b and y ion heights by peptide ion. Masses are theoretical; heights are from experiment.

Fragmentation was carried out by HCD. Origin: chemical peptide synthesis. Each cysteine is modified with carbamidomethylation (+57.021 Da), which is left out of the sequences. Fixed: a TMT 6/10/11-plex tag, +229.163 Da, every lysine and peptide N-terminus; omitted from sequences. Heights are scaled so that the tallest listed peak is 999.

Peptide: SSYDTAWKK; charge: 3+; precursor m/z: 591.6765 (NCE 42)
317.202	260 b1
367.270	70 y2++
376.276	999 y1
404.234	240 b2
460.310	180 y3++
495.829	100 y4++
546.352	509 y5++
567.298	150 b3
603.866	60 y6++
682.325	819 b4
685.398	100 y7++
699.377	130 b8++
728.914	70 y8++
733.534	80 y2
783.372	240 b5
854.409	310 b6
919.613	70 y3
990.650	70 y4
1040.489	110 b7
1206.725	90 y6

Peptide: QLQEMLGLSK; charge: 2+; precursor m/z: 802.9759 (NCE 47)
358.229	999 b1
376.276	190 y1
463.308	240 y2
471.313	300 b2
576.392	60 y3
599.371	270 b3
633.413	130 y4
728.414	300 b4
746.497	50 y5
859.455	100 b5
877.538	20 y6
972.539	30 b6
1006.580	10 y7
1029.560	30 b7

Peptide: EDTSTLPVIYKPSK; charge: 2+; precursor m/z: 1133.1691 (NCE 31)
359.213	60 b1
376.276	999 y1
474.240	170 b2
560.361	380 y3
575.287	60 b3
695.447	110 y8++
763.367	210 b5
853.492	250 b11++
876.451	519 b6
896.553	90 y12++
917.618	90 y4
1072.572	170 b8
1080.682	140 y5
1185.656	130 b9
1193.766	90 y6
1348.720	70 b10
1389.887	599 y8
1502.971	60 y9

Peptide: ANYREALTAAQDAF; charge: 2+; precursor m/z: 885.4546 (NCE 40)
166.086	609 y1
237.123	160 y2
301.207	250 b1
415.250	310 b2
524.293	250 b7++
574.817	679 b8++
578.314	230 b3
610.335	739 b9++
645.854	450 b10++
678.333	20 y12++
709.883	270 b11++
734.415	70 b4
767.397	999 b12++
802.915	30 b13++
863.457	80 b5
934.494	90 b6
1047.578	60 b7
1148.626	110 b8
1219.663	120 b9
1290.700	160 b10
1469.702	30 y13
1533.786	50 b12

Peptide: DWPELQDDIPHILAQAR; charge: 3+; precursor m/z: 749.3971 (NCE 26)
175.119	32 y1
246.156	11 y2
345.197	54 b1
374.215	32 y3
404.743	129 y7++
445.252	86 y4
453.269	999 y8++
509.811	215 y9++
531.276	129 b2
558.336	193 y5
567.325	107 y10++
624.838	21 y11++
671.420	193 y6
688.868	21 y12++
745.410	43 y13++
757.372	258 b4
788.386	140 b11++
808.479	118 y7
844.928	86 b12++
858.457	43 y15++
870.456	172 b5
901.470	54 b13++
905.532	719 y8
936.988	32 b14++
951.497	32 y16++
998.514	43 b6
1001.018	21 b15++
1018.616	21 y9
1036.536	32 b16++
1113.541	75 b7
1133.643	21 y10
1228.568	387 b8
1248.670	32 y11
1341.652	290 b9
1376.728	11 y12

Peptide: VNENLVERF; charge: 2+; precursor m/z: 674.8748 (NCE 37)
166.086	315 y1
322.187	315 y2
329.239	263 b1
443.282	105 b2
451.230	53 y3
550.298	53 y4
572.324	263 b3
592.335	315 b8++
663.382	105 y5
686.367	999 b4
777.425	315 y6
799.451	894 b5
898.520	421 b6
906.468	158 y7
1020.511	526 y8
1027.562	368 b7